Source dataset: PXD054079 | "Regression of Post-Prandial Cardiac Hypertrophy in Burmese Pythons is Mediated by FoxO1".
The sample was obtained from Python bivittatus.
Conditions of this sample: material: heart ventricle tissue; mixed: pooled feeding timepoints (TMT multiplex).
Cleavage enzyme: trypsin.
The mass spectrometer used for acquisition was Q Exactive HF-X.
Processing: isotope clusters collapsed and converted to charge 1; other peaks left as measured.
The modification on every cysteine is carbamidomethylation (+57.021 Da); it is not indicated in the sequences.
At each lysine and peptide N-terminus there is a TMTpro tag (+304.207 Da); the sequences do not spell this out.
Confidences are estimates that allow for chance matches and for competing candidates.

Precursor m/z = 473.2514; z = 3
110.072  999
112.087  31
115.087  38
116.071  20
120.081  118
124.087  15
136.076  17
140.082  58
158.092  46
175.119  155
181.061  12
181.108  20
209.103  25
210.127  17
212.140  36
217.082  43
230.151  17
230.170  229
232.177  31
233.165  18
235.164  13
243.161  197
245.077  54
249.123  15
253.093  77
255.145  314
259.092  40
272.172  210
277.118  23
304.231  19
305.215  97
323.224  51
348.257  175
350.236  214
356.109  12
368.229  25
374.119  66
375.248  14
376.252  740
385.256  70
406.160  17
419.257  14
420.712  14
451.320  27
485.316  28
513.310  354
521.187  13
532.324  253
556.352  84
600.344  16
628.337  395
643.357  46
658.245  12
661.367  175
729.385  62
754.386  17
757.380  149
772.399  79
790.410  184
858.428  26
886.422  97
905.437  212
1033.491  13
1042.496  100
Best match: AHDEEFLPR - 0.99
Molecular formula: C57[13C]7H97N15[15N]2O19; Calculated mass: 1416.7322 Da; Precursor mass error: +0.1 ppm; Share of listed intensity explained: 82%; Bond coverage: 8 of 8; Observed mass: 1416.732 Da; Stretches of unproven order: none
Fragment annotation:
110.072 → imm H
376.252 → b1
628.337 → b3
513.310 → b2
255.145 → y2-NH3
532.324 → y4
905.437 → y7
272.172 → y2
790.410 → y6
348.257 → a1
661.367 → y5
175.119 → y1
757.380 → b4
120.081 → imm F
1042.496 → y8
886.422 → b5
305.215 → whole tag
772.399 → y6-H2O
253.093 → int. HD
385.256 → y3
374.119 → int. DEE
729.385 → a4
245.077 → int. DE
158.092 → y1-NH3
643.357 → y5-H2O
217.082 → int. DE-CO
259.092 → int. EE
112.087 → imm R-NH3
485.316 → a2
858.428 → a5
368.229 → y3-NH3
277.118 → int. EF
406.160 → int. EEF
600.344 → a3
249.123 → int. EF-CO
521.187 → int. DEEF
1033.491 → b6
356.109 → int. DEE-H2O